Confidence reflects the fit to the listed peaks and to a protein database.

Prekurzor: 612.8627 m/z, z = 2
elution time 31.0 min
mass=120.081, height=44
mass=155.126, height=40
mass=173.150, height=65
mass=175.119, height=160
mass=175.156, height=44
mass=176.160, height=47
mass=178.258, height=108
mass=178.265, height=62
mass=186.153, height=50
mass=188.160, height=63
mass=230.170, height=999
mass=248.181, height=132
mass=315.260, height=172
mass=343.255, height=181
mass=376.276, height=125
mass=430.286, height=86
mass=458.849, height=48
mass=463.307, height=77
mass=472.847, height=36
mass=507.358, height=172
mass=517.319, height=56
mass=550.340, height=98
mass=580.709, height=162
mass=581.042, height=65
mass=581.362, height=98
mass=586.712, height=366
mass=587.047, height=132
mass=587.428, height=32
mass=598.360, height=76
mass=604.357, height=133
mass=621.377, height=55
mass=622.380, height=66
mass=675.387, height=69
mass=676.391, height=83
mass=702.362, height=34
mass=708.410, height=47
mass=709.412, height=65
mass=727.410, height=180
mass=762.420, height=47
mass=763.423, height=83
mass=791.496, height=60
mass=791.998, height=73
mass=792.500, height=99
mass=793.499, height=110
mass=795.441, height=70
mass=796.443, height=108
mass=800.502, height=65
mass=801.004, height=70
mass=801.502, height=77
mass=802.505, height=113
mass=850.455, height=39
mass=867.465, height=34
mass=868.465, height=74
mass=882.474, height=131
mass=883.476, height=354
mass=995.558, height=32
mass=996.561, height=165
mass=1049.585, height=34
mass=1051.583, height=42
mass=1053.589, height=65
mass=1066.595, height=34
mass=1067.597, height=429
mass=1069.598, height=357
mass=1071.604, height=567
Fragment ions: tag ion (230.170), a1 (315.260), b1 (343.255), y1 (376.276), b2 (430.286), y2 (463.307), b3 (517.319), y3 (550.340), b4 (604.357), y4 (621.377), b5 (675.387), y5 (708.410), b6 (762.420), y6 (795.441), y7 (882.474)
Ranking:
1. (tmt)-LSSSASSK(tmt) (prob. 0.99)
Elemental formula: C46[13C]8H95N11[15N]2O18
Calculated monoisotopic mass: 1223.7127 Da
Intensity explained: 30%
Species: Cricetulus griseus
Observed mass: 1223.711 Da
Order not fixed by the main ion series: none

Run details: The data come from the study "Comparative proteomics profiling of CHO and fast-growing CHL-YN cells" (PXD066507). The sample was prepared from Cricetulus griseus. The sample: tmt channels: CHO-K1-IgG cells, CHL-YN-IgG cells, lung tissue (triplicates); fraction: 12. Digestion: trypsin. Tandem mass spectra were obtained on Orbitrap Fusion Lumos by means of HCD fragmentation.